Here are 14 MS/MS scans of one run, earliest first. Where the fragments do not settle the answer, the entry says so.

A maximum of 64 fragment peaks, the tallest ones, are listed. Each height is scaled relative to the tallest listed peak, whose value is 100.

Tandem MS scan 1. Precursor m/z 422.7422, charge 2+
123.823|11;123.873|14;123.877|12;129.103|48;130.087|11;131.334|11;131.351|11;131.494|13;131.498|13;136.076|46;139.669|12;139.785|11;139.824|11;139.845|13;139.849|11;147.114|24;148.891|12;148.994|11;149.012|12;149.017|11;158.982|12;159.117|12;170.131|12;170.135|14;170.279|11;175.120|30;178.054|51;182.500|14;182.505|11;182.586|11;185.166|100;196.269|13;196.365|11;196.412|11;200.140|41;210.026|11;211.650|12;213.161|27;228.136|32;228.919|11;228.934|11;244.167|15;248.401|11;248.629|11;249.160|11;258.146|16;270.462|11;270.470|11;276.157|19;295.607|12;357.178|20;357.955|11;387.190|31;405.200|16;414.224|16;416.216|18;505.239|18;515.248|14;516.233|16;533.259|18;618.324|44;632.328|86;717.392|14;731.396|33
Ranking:
1. IVVQEEK (prob. 99%)
PTMs: none; Theoretical neutral mass: 843.4702 Da; Bond coverage: 6 of 6
Assignments:
ion	m/z
y(1)-H2O	129.10
y(1)-NH3	130.09
y(1)	147.11
a(2)	185.17
b(2)	213.16
y(2)-H2O	258.15
y(2)	276.16
int(VQE)	357.18
y(3)-H2O	387.19
y(3)	405.20
y(4)-H2O	515.25
y(4)-NH3	516.23
y(4)	533.26
y(5)	632.33
y(6)	731.40

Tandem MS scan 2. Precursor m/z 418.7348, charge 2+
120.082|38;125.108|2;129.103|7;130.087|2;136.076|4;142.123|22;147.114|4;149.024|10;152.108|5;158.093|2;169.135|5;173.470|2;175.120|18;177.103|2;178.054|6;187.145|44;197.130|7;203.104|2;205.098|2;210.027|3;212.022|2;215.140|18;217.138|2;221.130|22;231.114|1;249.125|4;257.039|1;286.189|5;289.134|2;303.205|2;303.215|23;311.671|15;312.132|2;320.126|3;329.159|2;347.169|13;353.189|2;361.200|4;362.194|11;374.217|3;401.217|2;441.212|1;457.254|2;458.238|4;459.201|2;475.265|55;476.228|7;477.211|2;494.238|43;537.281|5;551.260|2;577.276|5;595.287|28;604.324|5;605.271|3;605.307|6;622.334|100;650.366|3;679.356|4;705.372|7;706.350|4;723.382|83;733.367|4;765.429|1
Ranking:
1. ITFGDRK (prob. 98%)
PTMs: none; Theoretical neutral mass: 835.4552 Da; Bond coverage: 5 of 6
Assignments:
ion	m/z
imm(F)	120.08
y(1)-H2O	129.10
y(1)-NH3	130.09
y(1)	147.11
int(FG-CO)	177.10
a(2)	187.15
b(2)-H2O	197.13
int(FG)	205.10
b(2)	215.14
int(TF-CO)	221.13
int(TF-H2O)	231.11
int(TF)	249.13
y(2)-NH3	286.19
y(2)	303.22
y(5)²⁺	311.67
int(FGD)	320.13
int(GDR)	329.16
y(6)-H2O²⁺	353.19
y(6)²⁺	362.19
b(4)-H2O	401.22
y(4)-H2O	457.25
y(4)-NH3	458.24
y(4)	475.27
int(FGDR)	476.23
y(5)-H2O	604.32
y(5)-NH3	605.31
y(5)	622.33
y(6)-H2O	705.37
y(6)-NH3	706.35
y(6)	723.38

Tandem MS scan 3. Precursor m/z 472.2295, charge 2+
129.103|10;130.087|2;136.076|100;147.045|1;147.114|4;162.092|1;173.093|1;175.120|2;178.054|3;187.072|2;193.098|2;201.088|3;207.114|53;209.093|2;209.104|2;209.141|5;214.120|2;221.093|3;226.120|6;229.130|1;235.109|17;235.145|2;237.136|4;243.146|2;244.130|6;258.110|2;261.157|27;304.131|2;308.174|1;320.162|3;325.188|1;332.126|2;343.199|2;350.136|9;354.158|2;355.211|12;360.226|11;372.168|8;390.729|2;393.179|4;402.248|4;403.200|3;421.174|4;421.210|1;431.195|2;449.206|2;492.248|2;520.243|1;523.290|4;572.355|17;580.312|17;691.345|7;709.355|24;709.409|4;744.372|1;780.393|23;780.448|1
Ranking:
1. YAEGYVNK (prob. 99%)
PTMs: none; Theoretical neutral mass: 942.4447 Da; Bond coverage: 7 of 7
Assignments:
ion	m/z
y(1)-H2O	129.10
y(1)-NH3	130.09
imm(Y)	136.08
y(1)	147.11
int(AE-CO)	173.09
int(EG)	187.07
int(GY-CO)	193.10
int(AE)	201.09
a(2)	207.11
int(VN)	214.12
int(GY)	221.09
b(2)	235.11
y(2)-H2O	243.15
y(2)-NH3	244.13
int(AEG)	258.11
y(2)	261.16
int(GYV)	320.16
int(EGY-H2O)	332.13
y(3)-NH3	343.20
int(EGY)	350.14
y(3)	360.23
a(4)	393.18
b(4)	421.17
int(EGYV)	449.21
y(4)	523.29
y(5)	580.31
y(6)-H2O	691.35
y(6)	709.36
y(7)	780.39

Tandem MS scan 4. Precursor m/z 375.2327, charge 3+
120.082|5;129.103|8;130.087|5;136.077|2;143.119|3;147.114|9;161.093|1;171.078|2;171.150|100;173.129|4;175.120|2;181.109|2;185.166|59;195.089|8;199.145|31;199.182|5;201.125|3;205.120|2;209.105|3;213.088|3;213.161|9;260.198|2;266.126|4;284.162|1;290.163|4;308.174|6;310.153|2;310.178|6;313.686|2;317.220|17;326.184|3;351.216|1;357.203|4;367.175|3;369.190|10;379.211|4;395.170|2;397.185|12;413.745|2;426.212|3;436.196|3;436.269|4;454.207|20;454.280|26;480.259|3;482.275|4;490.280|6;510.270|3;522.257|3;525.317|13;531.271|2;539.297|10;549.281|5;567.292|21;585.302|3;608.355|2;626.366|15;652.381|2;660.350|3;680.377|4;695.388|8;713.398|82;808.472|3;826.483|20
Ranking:
1. VVVISTAHGLK (prob. 99%)
PTMs: none; Theoretical neutral mass: 1122.6761 Da; Bond coverage: 9 of 10
Assignments:
ion	m/z
y(1)-H2O	129.10
y(1)-NH3	130.09
y(1)	147.11
a(2)	171.15
int(IS-CO)	173.13
int(AH-CO)	181.11
int(VI-CO)	185.17
int(HG)	195.09
b(2)	199.15
int(IS)	201.13
int(AH)	209.11
int(VI)	213.16
y(2)	260.20
int(AHG)	266.13
int(HGL)	308.17
int(TAH)	310.15
y(6)²⁺	313.69
y(3)	317.22
y(7)²⁺	357.20
int(TAHG)	367.18
int(AHGL)	379.21
int(STAH)	397.19
y(8)²⁺	413.75
y(4)-H2O	436.27
y(4)	454.28
y(5)	525.32
y(6)-H2O	608.36
y(6)	626.37
y(7)-H2O	695.39
y(7)	713.40
y(8)-H2O	808.47
y(8)	826.48

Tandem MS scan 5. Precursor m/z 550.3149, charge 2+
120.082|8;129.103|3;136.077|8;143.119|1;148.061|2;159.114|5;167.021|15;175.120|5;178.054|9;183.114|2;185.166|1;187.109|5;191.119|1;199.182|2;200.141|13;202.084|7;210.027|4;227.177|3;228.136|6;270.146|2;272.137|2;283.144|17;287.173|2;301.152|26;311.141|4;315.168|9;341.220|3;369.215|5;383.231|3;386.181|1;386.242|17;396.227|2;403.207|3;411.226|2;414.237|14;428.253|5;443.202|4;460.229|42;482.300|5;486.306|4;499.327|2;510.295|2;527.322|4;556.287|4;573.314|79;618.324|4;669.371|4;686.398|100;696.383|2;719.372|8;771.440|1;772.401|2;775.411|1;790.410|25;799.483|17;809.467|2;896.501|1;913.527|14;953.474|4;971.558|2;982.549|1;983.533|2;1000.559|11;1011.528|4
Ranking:
1. VSNIIIGNNR (prob. 99%)
PTMs: none; Theoretical neutral mass: 1098.6146 Da; Bond coverage: 8 of 9
Assignments:
ion	m/z
a(2)	159.11
y(1)	175.12
b(2)	187.11
int(II-CO)	199.18
int(NI-CO)	200.14
int(SN)	202.08
int(II)	227.18
int(NI)	228.14
y(2)-NH3	272.14
b(3)-H2O	283.14
b(3)	301.15
int(SNI)	315.17
int(NII)	341.22
y(3)-NH3	386.18
a(4)	386.24
b(4)-H2O	396.23
y(3)	403.21
b(4)	414.24
int(SNII)	428.25
y(4)-NH3	443.20
y(4)	460.23
a(5)	499.33
b(5)-NH3	510.30
b(5)	527.32
y(5)-NH3	556.29
y(5)	573.31
y(6)-NH3	669.37
y(6)	686.40
y(7)	799.48
y(8)-NH3	896.50
y(8)	913.53
y(9)-H2O	982.55
y(9)-NH3	983.53
y(9)	1000.56
Likely also present: FYATSNLER, charge 2, m/z 550.77; its peaks: b(2) 311.14, y(5) 618.32, y(6) 719.37, y(7) 790.41, y(8) 953.47

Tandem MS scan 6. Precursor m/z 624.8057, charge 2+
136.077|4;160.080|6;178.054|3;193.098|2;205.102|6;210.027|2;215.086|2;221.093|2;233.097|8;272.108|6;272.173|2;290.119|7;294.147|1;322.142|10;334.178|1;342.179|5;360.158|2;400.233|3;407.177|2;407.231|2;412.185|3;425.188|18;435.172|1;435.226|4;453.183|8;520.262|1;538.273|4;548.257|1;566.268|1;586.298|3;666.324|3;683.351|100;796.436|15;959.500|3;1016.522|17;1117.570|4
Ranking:
1. MTGYIPGEQPR (prob. 99%)
PTMs: none; Theoretical neutral mass: 1247.5969 Da; Bond coverage: 8 of 10
Assignments:
ion	m/z
imm(Y)	136.08
int(GY-CO)	193.10
a(2)	205.10
b(2)-H2O	215.09
int(GY)	221.09
b(2)	233.10
b(3)-H2O	272.11
y(2)	272.17
b(3)	290.12
int(TGY)	322.14
int(GYI)	334.18
y(6)²⁺	342.18
y(3)	400.23
int(PGEQ)	412.19
a(4)	425.19
b(4)-H2O	435.17
int(TGYI)	435.23
b(4)	453.18
a(5)	538.27
b(5)-H2O	548.26
b(5)	566.27
y(5)	586.30
y(6)-NH3	666.32
y(6)	683.35
y(7)	796.44
y(8)	959.50
y(9)	1016.52
y(10)	1117.57

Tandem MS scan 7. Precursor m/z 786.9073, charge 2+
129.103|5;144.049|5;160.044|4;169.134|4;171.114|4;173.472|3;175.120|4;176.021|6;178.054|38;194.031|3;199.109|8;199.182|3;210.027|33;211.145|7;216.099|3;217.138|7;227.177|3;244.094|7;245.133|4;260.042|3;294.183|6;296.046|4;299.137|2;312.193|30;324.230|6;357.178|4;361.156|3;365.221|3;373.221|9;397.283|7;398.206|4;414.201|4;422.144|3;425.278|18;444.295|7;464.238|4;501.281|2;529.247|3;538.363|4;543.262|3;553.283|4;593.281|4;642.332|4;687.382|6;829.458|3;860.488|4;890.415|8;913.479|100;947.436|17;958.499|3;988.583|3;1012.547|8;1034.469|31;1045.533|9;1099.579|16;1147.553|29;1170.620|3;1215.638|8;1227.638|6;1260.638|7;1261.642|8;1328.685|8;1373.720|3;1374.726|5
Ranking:
1. IMTGASVPEGADAVVR (prob. 99%)
PTMs: none; Theoretical neutral mass: 1571.7977 Da; Bond coverage: 9 of 15
Assignments:
ion	m/z
y(1)	175.12
int(GAS)	216.10
a(2)	217.14
int(GAD)	244.09
b(2)	245.13
int(ADAV)	357.18
int(MTGA)	361.16
y(4)	444.30
b(6)-H2O	543.26
b(7)-H2O	642.33
y(7)	687.38
y(9)	913.48
y(10)	1012.55
y(11)	1099.58
y(12)	1170.62
y(13)	1227.64
y(14)	1328.69
Likely also present: TPLIISGPAEESTEK, charge 2, m/z 786.41; its peaks: b(2) 199.11, b(3) 312.19, b(4) 425.28, y(4) 464.24, b(5) 538.36, y(5) 593.28, y(8) 890.42, y(9) 947.44, y(10) 1034.47, y(11) 1147.55, y(12) 1260.64, y(13) 1373.72

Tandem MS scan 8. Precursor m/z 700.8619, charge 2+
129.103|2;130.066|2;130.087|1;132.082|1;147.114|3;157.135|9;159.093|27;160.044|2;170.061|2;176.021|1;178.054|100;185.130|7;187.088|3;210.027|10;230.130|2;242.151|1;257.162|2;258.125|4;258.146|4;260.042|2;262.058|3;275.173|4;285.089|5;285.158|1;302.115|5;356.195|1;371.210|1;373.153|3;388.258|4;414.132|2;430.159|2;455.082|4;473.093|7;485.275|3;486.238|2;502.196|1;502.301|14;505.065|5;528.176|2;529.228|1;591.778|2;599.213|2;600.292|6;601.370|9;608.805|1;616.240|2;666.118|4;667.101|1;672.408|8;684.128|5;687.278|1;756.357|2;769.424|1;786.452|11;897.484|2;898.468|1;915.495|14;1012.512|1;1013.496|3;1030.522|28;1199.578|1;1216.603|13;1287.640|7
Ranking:
1. IAWDENAVNLQK (prob. 99%)
PTMs: none; Theoretical neutral mass: 1399.7096 Da; Bond coverage: 11 of 11
Assignments:
ion	m/z
y(1)-H2O	129.10
y(1)-NH3	130.09
y(1)	147.11
a(2)	157.14
imm(W)	159.09
b(2)	185.13
int(AW-CO)	230.13
int(LQ)	242.15
y(2)-H2O	257.16
int(AW)	258.13
y(2)-NH3	258.15
y(2)	275.17
int(NAV)	285.16
int(WD)	302.12
int(NLQ)	356.20
b(3)	371.21
int(AWD)	373.15
y(3)	388.26
int(DENA)	430.16
y(4)-NH3	485.28
b(4)	486.24
int(AWDE)	502.20
y(4)	502.30
y(10)-NH3²⁺	600.29
y(5)	601.37
y(10)²⁺	608.81
y(6)	672.41
y(7)-NH3	769.42
y(7)	786.45
y(8)-H2O	897.48
y(8)-NH3	898.47
y(8)	915.50
y(9)-H2O	1012.51
y(9)-NH3	1013.50
y(9)	1030.52
y(10)-NH3	1199.58
y(10)	1216.60
y(11)	1287.64

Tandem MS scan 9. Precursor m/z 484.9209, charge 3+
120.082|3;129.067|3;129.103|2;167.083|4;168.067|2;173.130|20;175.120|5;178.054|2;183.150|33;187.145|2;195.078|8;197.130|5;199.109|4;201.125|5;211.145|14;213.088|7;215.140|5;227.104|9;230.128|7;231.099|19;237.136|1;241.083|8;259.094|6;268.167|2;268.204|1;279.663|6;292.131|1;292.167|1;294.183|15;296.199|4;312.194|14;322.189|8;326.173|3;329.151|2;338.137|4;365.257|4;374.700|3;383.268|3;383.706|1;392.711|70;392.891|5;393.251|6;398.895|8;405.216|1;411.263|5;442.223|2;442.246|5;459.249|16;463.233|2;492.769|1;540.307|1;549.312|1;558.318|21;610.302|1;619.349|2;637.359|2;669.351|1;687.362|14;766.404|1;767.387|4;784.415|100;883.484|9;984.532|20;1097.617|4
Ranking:
1. EEPLTVPEVHFR (prob. 99%)
PTMs: none; Theoretical neutral mass: 1451.7409 Da; Bond coverage: 10 of 11
Assignments:
ion	m/z
imm(F)	120.08
int(TV-CO)	173.13
y(1)	175.12
int(PL-CO)	183.15
int(LT-CO)	187.15
int(VP)	197.13
int(EP-CO)	199.11
int(TV)	201.13
int(PL)	211.15
int(LT)	215.14
int(EP)	227.10
y(3)²⁺	230.13
a(2)	231.10
int(VH)	237.14
b(2)-H2O	241.08
b(2)	259.09
y(4)²⁺	279.66
int(PLT-H2O)	294.18
int(PLT)	312.19
y(2)	322.19
int(VPE)	326.17
b(3)-H2O	338.14
y(6)-H2O²⁺	383.71
y(6)²⁺	392.71
y(10)³⁺	398.90
int(PLTV)	411.26
y(3)-NH3	442.22
y(7)²⁺	442.25
y(3)	459.25
int(PEVH)	463.23
y(8)²⁺	492.77
y(9)-H2O²⁺	540.31
y(9)²⁺	549.31
y(4)	558.32
int(PEVHF)	610.30
int(PLTVPE)	637.36
b(6)	669.35
y(5)	687.36
b(7)	766.40
y(6)-NH3	767.39
y(6)	784.42
y(7)	883.48
y(8)	984.53
y(9)	1097.62

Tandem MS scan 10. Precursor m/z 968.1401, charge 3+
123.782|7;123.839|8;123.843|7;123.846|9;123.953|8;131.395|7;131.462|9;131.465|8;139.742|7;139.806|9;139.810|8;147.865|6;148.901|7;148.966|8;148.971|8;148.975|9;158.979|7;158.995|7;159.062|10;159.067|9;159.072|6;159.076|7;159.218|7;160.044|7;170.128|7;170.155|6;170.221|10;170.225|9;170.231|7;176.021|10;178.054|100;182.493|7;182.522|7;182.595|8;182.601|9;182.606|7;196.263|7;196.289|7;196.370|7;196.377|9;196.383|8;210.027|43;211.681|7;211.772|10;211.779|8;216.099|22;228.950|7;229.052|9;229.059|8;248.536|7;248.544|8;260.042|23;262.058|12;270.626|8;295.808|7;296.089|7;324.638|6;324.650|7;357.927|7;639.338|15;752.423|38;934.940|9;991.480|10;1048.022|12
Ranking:
1. SQYNTTILIIDDNEEHANATAEAIQK (prob. 60%)
Assignments:
ion	m/z
b(2)	216.10
y(17)²⁺	934.94
y(18)²⁺	991.48
y(19)²⁺	1048.02

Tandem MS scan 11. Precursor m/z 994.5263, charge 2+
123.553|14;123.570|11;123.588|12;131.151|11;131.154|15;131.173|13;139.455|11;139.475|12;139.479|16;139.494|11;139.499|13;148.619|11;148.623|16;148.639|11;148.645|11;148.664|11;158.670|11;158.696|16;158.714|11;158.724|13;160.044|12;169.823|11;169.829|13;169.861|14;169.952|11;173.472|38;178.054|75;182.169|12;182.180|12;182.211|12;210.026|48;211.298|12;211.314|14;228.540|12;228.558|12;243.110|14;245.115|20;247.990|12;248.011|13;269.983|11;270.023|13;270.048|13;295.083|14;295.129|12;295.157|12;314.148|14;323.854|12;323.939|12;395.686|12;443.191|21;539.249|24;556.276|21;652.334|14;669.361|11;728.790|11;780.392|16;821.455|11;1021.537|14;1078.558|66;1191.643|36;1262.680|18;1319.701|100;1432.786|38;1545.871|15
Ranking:
1. NAGAELLGALGAENFGDIKK (prob. 99%)
PTMs: none; Theoretical neutral mass: 1987.0375 Da; Bond coverage: 10 of 19
Assignments:
ion	m/z
b(3)	243.11
b(4)	314.15
b(5)	443.19
b(6)-NH3	539.25
b(6)	556.28
b(7)-NH3	652.33
b(7)	669.36
b(9)-NH3	780.39
y(7)	821.46
y(9)	1021.54
y(10)	1078.56
y(11)	1191.64
y(12)	1262.68
y(13)	1319.70
y(14)	1432.79
y(15)	1545.87

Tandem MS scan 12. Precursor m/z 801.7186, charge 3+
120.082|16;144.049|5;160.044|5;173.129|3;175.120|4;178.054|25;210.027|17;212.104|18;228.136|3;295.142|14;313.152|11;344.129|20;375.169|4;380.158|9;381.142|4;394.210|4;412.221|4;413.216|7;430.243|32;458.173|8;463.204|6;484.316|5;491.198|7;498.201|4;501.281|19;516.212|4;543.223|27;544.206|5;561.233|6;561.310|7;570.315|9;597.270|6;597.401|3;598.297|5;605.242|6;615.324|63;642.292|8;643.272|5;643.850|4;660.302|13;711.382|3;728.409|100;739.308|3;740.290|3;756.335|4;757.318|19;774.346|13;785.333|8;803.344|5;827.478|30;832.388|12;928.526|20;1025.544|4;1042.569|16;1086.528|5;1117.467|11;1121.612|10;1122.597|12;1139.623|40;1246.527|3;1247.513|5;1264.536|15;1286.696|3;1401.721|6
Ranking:
1. EGPNYVNPMDFPNTVINAPASR (prob. 99%)
PTMs: none; Theoretical neutral mass: 2402.1325 Da; Bond coverage: 14 of 21
Assignments:
ion	m/z
imm(F)	120.08
y(1)	175.12
int(PN)	212.10
int(IN)	228.14
int(PNT-H2O)	295.14
int(PNT)	313.15
int(PMD)	344.13
int(PNY)	375.17
b(4)-H2O	380.16
b(4)-NH3	381.14
int(PNTV)	412.22
y(4)-NH3	413.22
y(4)	430.24
int(NPMD)	458.17
int(PMDF)	491.20
y(5)	501.28
b(5)-H2O	543.22
b(5)-NH3	544.21
b(5)	561.23
y(11)-H2O²⁺	561.31
y(11)²⁺	570.32
y(6)-NH3	598.30
y(6)	615.32
b(6)-H2O	642.29
b(6)-NH3	643.27
y(12)²⁺	643.85
b(6)	660.30
y(7)-NH3	711.38
y(7)	728.41
b(7)-H2O	756.34
b(7)-NH3	757.32
b(7)	774.35
y(8)	827.48
y(9)	928.53
y(10)-NH3	1025.54
y(10)	1042.57
b(10)	1117.47
y(11)-H2O	1121.61
y(11)-NH3	1122.60
y(11)	1139.62
b(11)-H2O	1246.53
b(11)-NH3	1247.51
b(11)	1264.54
y(12)	1286.70
y(13)	1401.72

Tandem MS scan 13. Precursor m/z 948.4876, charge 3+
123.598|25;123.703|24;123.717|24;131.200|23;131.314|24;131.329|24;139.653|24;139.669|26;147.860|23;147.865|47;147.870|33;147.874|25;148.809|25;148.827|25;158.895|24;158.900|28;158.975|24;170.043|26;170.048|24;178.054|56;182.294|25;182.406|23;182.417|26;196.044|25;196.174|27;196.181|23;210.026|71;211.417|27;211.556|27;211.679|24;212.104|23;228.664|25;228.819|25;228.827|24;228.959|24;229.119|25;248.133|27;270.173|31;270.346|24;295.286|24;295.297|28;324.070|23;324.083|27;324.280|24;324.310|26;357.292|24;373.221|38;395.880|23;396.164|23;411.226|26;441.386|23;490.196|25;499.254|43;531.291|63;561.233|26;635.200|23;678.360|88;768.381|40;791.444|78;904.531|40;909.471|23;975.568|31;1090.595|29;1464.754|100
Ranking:
1. LDQAAPIAEVEELPNYDAIIFGTPTR (prob. 90%)
PTMs: none; Theoretical neutral mass: 2842.4389 Da; Bond coverage: 11 of 25
Assignments:
ion	m/z
b(2)	229.12
y(3)	373.22
int(PIAE)	411.23
int(PNYD)	490.20
b(5)	499.25
y(5)	531.29
int(PNYDA)	561.23
y(6)	678.36
y(7)	791.44
y(8)	904.53
b(9)	909.47
y(9)	975.57
y(10)	1090.60
y(13)	1464.75

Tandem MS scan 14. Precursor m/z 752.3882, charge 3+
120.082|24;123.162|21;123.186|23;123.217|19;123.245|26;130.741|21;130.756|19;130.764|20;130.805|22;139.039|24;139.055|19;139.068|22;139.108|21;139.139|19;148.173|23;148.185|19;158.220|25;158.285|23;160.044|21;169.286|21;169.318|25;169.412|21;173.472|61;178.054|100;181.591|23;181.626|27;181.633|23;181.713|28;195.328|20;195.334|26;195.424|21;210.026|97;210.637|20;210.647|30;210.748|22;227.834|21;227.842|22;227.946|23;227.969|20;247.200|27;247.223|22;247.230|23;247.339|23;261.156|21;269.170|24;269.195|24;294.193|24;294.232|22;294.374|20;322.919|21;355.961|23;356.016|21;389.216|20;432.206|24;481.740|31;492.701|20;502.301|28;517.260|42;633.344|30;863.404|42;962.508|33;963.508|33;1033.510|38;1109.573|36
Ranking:
1. QSPHGEAGVVAIFSELMLQNK (prob. 90%)
PTMs: none; Theoretical neutral mass: 2254.1416 Da; Bond coverage: 9 of 20
Assignments:
ion	m/z
imm(F)	120.08
y(2)	261.16
y(3)	389.22
b(9)²⁺	432.21
b(10)²⁺	481.74
y(4)	502.30
b(11)²⁺	517.26
y(5)	633.34
b(9)	863.40
y(8)	962.51
y(8) iso1	963.51
b(11)	1033.51
y(9)	1109.57

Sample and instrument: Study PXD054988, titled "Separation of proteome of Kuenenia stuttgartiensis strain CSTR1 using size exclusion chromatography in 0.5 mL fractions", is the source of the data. The biological material was derived from Candidatus Kuenenia stuttgartensis. Experimental condition: run type: fraction series; strain: CSTR1; material: cell extract; extract: size exclusion fraction F17 (0.5 mL); fraction: F17. The enzyme used for digestion was trypsin. The measurements used Orbitrap Fusion as the mass spectrometer and HCD for fragmentation.